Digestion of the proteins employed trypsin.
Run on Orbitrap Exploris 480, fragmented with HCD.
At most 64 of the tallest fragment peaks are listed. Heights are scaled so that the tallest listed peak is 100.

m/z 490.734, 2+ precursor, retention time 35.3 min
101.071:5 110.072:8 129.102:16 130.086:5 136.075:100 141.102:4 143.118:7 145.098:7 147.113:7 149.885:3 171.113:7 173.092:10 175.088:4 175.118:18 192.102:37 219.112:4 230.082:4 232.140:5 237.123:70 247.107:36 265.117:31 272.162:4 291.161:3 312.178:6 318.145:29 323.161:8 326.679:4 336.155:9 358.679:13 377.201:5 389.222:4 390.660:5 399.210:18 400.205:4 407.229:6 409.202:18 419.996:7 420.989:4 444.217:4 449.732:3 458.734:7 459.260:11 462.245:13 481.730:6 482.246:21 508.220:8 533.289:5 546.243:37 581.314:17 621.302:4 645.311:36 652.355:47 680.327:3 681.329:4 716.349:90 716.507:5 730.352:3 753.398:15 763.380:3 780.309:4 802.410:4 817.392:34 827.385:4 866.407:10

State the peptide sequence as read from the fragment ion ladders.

With m/z 490.734 and charge 2+, the precursor has a neutral mass of 979.453 Da.

y series, read from the C-terminus, beginning at water plus a proton (19.018):
y1 175.118: +156.100 = R
y2 312.178: +137.060 = H
y3 399.210: +87.032 = S
y4 546.243: +147.033 = M(+15.99)
y5 645.311: +99.068 = V
y6 716.349: +71.038 = A
y7 817.392: +101.043 = T
From the final y ion to the full peptide (MH+): 163.07 = Y

b ladder (N-terminus first), start = proton (1.007):
b2 265.117: +264.110 = a gap that could be T + Y
b3 336.155: +71.038 = A

matched_peptide = YTAVM(ox)SHR; calculated_mass = 979.455 Da.

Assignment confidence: almost certain
Fragment matches: imm H 110.072; imm Y 136.075; internal AV-CO 143.118; internal TA-CO 145.098; internal AV 171.113; internal TA 173.092; y1 175.118; a2 237.123; b2-H2O 247.107; b2 265.117; internal TAV 272.162; y5-CH4SO++ 291.161; y2 312.178; b3-H2O 318.145; y5++ 323.161; y6-CH4SO++ 326.679; b3 336.155; y6++ 358.679; y7-CH4SO++ 377.201; y3 399.210; y7++ 409.202; precursor-CH4SO++ 458.734; precursor-H2O++ 481.730; y4-CH4SO 482.246; y4 546.243; y5-CH4SO 581.314; y5 645.311; y6-CH4SO 652.355; y6 716.349; y7-CH4SO 753.398; y7 817.392